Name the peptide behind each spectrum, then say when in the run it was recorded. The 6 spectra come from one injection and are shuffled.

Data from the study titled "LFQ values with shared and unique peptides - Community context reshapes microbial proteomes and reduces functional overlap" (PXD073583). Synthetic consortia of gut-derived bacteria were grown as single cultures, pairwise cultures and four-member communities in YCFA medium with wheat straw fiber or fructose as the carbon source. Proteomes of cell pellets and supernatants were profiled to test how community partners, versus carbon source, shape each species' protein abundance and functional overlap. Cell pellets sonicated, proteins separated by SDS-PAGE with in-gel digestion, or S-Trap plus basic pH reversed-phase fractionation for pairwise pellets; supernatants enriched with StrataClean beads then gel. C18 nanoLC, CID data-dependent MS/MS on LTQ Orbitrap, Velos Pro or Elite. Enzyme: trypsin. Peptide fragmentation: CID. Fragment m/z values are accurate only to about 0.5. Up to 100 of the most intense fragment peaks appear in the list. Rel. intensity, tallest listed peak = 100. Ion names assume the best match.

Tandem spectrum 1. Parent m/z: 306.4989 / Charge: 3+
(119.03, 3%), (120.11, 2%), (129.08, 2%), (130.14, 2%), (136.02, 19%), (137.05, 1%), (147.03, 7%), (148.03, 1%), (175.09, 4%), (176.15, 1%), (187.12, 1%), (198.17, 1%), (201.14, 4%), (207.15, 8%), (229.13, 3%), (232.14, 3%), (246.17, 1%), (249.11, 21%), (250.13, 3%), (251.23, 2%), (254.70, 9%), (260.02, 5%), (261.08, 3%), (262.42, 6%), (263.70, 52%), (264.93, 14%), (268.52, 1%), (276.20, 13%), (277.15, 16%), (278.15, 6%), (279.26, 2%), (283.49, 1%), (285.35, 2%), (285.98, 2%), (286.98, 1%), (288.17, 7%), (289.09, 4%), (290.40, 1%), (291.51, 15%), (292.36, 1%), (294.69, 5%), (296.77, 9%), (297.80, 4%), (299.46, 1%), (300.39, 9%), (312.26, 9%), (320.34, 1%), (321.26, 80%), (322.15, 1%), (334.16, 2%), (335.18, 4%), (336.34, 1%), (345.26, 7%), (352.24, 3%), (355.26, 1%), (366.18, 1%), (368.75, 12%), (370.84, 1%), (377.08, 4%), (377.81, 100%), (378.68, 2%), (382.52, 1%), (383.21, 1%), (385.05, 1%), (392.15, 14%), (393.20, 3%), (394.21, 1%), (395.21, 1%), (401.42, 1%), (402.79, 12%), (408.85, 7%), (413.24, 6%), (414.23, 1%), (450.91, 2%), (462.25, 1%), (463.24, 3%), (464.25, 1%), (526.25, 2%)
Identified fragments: imm(Y) (136.02), y1 (175.09), a2 (249.11), y4-H2O++ (254.70), y4++ (263.70), y2 (276.20), b2 (277.15), y5++ (321.26), y6-H2O++ (368.75), y6++ (377.81), b3 (392.15), b3 isotope (393.20), y3 (413.24), y3 isotope (414.23)
First choice: YLDIHTR
Estimated probability: 99%
Runners-up: -
Recorded at 27.4 min

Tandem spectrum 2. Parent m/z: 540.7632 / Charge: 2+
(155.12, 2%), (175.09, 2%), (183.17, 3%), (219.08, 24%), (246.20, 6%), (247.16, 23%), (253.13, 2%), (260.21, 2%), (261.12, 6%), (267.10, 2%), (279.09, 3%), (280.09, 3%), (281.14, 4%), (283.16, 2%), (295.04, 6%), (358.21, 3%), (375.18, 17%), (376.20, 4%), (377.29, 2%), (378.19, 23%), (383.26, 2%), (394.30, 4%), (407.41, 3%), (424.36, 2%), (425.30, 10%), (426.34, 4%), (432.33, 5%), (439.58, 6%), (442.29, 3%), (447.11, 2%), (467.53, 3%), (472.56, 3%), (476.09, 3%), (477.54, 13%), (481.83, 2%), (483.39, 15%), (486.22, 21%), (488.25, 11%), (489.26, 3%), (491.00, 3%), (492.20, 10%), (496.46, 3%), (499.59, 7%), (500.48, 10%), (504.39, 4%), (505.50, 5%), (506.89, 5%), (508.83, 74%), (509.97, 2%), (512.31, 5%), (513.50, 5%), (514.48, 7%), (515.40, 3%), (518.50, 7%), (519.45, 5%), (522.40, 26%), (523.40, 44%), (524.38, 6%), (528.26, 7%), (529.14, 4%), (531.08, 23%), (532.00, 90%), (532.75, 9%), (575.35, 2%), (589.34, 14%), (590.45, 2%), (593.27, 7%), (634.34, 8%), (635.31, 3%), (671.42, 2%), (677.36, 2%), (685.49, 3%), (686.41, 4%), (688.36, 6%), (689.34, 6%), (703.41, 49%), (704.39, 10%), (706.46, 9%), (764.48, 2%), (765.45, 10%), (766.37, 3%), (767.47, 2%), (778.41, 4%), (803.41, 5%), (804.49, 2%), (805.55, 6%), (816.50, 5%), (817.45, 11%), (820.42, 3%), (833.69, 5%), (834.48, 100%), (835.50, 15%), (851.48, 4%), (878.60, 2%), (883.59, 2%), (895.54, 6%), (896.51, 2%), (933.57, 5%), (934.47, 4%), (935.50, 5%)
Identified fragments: a2 (219.08), b2 (247.16), y2 (261.12), y3-NH3 (358.21), y3 (375.18), y3 isotope (376.20), b3 (378.19), y4 (488.25), y4 isotope (489.26), b4 (492.20), parent-H2O++ (532.00), parent-NH3++ (532.75), b5-H2O (575.35), y5 (589.34), y5 isotope (590.45), b5 (593.27), y6-NH3 (686.41), b6-H2O (688.36), b6-NH3 (689.34), y6 (703.41), y6 isotope (704.39), b6 (706.46), b7-NH3 (803.41), b7-NH3 isotope (804.49), y7-NH3 (817.45), b7 (820.42), y7 (834.48), y7 isotope (835.50), y8 (933.57)
First choice: M(ox)VMNTLNNK
Estimated probability: 99%
Runners-up: -
Recorded at 21.2 min

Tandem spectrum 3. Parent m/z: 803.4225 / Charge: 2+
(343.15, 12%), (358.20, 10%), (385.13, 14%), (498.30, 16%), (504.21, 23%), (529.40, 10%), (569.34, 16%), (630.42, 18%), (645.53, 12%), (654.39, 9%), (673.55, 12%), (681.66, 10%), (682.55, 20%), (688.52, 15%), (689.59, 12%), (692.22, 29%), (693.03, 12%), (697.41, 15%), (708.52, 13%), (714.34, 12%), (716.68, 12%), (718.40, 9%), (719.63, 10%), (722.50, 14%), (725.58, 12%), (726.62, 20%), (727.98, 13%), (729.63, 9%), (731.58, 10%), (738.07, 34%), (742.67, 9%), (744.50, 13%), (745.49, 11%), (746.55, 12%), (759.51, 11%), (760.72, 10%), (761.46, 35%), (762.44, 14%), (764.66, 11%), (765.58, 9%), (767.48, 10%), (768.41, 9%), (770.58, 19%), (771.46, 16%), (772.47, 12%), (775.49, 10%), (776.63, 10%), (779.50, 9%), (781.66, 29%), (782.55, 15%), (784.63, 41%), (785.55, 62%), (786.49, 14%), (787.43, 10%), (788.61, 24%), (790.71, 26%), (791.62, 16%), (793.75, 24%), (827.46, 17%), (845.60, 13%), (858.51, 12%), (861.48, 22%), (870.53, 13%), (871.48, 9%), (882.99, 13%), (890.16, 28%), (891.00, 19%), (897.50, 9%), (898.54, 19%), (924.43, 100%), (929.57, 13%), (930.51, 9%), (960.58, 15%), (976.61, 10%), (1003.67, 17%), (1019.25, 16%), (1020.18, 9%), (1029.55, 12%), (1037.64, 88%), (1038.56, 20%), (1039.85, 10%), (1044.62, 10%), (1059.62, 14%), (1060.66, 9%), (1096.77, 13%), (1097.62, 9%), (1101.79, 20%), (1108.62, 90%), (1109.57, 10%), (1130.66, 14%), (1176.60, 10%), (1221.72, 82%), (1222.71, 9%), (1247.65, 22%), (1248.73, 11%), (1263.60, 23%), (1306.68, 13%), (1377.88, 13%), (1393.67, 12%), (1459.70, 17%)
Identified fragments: y3 (343.15), b4 (385.13), b5 (498.30), y5 (529.40), b6 (569.34), y6 (630.42), b7 (682.55), y14++ (738.07), y7 (761.46), y7 isotope (762.44), b8-H2O (827.46), b8 (845.60), y8 (924.43), b9 (976.61), y9 (1037.64), y9 isotope (1038.56), b10-H2O (1059.62), b10-H2O isotope (1060.66), y10 (1108.62), y10 isotope (1109.57), y11 (1221.72), y11 isotope (1222.71), b12 (1263.60), y13 (1377.88), b14 (1459.70)
First choice: MPGVIAIYMTGEPVK
Estimated probability: 99%
Runners-up: -
Recorded at 68.4 min

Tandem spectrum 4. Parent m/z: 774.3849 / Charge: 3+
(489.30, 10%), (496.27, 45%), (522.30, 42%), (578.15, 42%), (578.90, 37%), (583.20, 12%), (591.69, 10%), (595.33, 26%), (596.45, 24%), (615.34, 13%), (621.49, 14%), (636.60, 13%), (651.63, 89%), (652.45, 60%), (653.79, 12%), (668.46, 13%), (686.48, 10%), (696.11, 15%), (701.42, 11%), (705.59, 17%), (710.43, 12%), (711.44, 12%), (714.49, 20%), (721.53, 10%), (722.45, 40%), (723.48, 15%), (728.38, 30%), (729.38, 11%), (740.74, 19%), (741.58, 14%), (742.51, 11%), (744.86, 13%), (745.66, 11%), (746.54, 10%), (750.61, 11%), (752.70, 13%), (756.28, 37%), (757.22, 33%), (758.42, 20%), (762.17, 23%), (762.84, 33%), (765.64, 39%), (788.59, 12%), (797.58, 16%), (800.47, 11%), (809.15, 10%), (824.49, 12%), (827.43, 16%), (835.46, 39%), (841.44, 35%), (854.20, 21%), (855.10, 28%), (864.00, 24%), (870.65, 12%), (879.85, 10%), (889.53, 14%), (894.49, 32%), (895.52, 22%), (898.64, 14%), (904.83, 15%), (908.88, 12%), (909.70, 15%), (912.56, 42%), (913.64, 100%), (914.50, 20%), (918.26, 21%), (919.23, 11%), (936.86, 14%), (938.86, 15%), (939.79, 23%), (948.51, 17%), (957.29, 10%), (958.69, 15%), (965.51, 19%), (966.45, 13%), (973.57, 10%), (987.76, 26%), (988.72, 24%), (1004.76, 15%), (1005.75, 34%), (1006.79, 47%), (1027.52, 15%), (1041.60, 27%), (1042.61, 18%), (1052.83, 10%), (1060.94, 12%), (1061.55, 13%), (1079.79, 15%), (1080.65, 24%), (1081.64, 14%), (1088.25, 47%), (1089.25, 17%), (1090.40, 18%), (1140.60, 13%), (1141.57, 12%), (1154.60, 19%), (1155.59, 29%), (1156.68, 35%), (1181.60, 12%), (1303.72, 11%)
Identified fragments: y3 (496.27), y4 (595.33), b6 (615.34), b12++ (621.49), y12++ or b14-H2O++ (705.59), b14++ (714.49), b7 (728.38), b7 isotope (729.38), y14++ (797.58), b8-NH3 (824.49), b8 (841.44), y15++ (854.20), b17++ (864.00), y7 (894.49), b9 (912.56), b18++ (913.64), y16++ (918.26), y8-NH3 (948.51), y8 (965.51), y8 isotope (966.45), b19++ (1006.79), b10 (1041.60), b10 isotope (1042.61), b20++ (1088.25), b11 (1140.60), b11 isotope (1141.57), y10 (1181.60)
First choice: SGDQVQILAEVTDANGQVWYK
Estimated probability: 99%
Runners-up: -
Recorded at 74.6 min

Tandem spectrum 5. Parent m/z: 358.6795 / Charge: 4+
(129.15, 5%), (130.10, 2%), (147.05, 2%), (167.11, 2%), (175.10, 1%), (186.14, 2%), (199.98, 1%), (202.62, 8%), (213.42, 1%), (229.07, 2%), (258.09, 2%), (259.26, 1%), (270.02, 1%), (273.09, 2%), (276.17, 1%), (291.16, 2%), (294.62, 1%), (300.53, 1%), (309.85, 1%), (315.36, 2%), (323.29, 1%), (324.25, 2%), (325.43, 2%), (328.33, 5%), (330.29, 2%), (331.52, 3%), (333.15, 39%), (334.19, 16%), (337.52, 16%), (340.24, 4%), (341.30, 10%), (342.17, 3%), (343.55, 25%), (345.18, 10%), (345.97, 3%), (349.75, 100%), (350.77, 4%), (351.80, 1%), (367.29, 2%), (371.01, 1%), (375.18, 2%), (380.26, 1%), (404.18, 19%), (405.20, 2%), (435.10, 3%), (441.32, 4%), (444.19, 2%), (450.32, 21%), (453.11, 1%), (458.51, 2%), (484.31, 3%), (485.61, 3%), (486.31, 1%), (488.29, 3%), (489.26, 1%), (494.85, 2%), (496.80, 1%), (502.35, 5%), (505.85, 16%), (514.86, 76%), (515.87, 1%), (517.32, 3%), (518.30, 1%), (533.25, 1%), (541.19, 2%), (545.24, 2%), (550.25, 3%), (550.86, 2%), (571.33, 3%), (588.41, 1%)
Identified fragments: y1-H2O (129.15), y1 (147.05), y3 (333.15), b6++ (337.52), b9+++ (343.55), y4 (404.18), y4 isotope (405.20), b8++ (450.32), y9++ (494.85), b9-H2O++ (505.85), b9++ (514.86), b5 (545.24)
First choice: GKEETKPEEAGEK
Estimated probability: 99%
Runners-up: -
Recorded at 12.2 min

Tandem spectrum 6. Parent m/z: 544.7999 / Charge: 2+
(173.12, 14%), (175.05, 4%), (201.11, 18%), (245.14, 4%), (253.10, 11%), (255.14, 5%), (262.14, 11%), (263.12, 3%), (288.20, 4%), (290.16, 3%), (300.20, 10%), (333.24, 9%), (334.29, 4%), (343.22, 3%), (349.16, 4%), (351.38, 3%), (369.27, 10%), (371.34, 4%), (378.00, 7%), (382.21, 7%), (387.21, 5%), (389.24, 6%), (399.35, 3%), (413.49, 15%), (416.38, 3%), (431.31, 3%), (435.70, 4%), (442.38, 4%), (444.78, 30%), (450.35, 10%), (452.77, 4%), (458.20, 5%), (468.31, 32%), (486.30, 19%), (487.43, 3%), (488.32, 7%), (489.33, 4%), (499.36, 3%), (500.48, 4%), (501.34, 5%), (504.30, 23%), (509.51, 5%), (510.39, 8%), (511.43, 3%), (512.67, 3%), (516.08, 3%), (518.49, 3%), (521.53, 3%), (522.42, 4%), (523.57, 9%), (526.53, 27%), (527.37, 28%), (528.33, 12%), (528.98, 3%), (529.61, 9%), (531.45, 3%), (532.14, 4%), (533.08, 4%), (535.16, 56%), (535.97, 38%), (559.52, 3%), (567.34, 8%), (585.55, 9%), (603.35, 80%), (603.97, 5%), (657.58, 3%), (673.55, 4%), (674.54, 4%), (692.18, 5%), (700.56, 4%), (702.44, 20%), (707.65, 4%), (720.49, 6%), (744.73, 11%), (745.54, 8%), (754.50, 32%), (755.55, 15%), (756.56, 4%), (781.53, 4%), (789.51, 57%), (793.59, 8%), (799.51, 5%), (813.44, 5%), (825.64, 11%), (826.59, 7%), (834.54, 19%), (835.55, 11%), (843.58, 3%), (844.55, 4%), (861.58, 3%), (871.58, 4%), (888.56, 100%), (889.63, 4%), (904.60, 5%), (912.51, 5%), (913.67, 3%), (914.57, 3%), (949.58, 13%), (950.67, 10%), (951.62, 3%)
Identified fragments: a2 (173.12), b2 (201.11), y2 (290.16), b3 (300.20), b4-H2O (369.27), b4 (387.21), y3 (389.24), y8++ (444.78), b5-H2O (468.31), b5 (486.30), b5 isotope (487.43), y4 (504.30), b6-H2O (567.34), b6 (585.55), y5 (603.35), y6 (702.44), b8-H2O (781.53), y7 (789.51), b8 (799.51), y8 (888.56), y8 isotope (889.63), b9 (914.57)
First choice: TVVSVVDVDR
Estimated probability: 99%
Runners-up: -
Recorded at 40.1 min